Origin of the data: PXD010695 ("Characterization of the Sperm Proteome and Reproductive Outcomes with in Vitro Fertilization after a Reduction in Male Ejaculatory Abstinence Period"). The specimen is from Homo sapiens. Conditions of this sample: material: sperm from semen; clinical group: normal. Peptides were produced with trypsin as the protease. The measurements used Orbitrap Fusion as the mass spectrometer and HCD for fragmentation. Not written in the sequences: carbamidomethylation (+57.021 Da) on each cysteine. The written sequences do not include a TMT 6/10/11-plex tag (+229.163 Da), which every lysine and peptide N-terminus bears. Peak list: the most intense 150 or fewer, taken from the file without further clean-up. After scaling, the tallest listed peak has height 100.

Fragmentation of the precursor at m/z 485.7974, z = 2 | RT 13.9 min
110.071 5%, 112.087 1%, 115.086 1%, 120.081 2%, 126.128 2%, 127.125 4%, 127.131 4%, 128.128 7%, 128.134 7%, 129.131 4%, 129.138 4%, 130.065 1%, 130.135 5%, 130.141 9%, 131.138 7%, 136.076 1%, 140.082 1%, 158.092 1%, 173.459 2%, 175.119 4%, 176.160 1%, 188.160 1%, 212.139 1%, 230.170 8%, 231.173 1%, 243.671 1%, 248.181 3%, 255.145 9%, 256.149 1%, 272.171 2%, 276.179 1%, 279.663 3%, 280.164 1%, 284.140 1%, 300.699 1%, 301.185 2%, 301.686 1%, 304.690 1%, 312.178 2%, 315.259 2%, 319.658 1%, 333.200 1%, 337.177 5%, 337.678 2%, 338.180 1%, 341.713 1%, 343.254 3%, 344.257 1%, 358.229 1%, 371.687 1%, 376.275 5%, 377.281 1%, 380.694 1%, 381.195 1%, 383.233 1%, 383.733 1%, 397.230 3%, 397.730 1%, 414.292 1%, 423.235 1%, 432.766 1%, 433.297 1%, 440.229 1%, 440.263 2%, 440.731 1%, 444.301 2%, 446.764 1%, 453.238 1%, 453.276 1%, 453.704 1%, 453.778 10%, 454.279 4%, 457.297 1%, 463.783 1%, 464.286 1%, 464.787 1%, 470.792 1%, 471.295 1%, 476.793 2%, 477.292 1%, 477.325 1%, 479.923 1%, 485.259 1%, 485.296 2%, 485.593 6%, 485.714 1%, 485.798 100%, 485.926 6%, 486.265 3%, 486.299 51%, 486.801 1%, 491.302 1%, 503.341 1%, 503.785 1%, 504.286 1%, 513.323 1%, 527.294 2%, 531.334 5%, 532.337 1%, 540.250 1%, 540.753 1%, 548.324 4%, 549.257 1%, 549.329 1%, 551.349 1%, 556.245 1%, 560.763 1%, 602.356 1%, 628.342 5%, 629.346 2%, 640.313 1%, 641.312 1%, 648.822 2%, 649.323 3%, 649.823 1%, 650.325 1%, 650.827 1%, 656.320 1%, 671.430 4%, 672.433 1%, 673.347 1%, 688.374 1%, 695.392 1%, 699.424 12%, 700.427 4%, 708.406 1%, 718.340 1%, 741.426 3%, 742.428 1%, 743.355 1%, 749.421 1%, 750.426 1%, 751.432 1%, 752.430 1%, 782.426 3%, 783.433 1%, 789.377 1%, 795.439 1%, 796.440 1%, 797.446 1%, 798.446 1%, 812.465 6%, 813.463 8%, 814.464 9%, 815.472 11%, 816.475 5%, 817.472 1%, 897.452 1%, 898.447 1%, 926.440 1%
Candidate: LTSPAPR (fairly confident)
Chemical formula: C40[13C]4H76N11[15N]O12
Calculated mass: 969.5810 Da
Mass error: -0.8 ppm
Matched intensity: 62%
Cleavages seen: 5 of 6
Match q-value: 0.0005
Source protein: Leucine-rich repeat-containing protein 37A (LRRC37A, A6NMS7)
Residues: 1206-1212
Residues the ladder does not order: P4-A5
Interpreted peaks:
- 112.087: imm R-NH3
- 126.128: tag reporter
- 127.125: tag reporter
- 127.131: tag reporter
- 128.128: tag reporter
- 128.134: tag reporter
- 129.131: tag reporter
- 129.138: tag reporter
- 130.135: tag reporter
- 130.141: tag reporter
- 131.138: tag reporter
- 158.092: y(1)-NH3
- 175.119: y(1)
- 230.170: cleaved tag
- 231.173: cleaved tag isotope
- 255.145: y(2)-NH3
- 256.149: y(2)-NH3 isotope
- 272.171: y(2)
- 315.259: a(1)
- 343.254: b(1)
- 344.257: b(1) isotope
- 423.235: y(4)-NH3
- 440.263: y(4)
- 444.301: b(2)
- 476.793: parent-H2O 2+
- 477.292: parent-H2O 2+ isotope
- 485.798: parent 2+
- 486.299: parent 2+ isotope
- 486.801: parent 2+ 2nd isotope
- 503.341: a(3)
- 513.323: b(3)-H2O
- 527.294: y(5)
- 531.334: b(3)
- 532.337: b(3) isotope
- 628.342: y(6)
- 629.346: y(6) isotope
- 671.430: a(5)
- 672.433: a(5) isotope
- 699.424: b(5)
- 700.427: b(5) isotope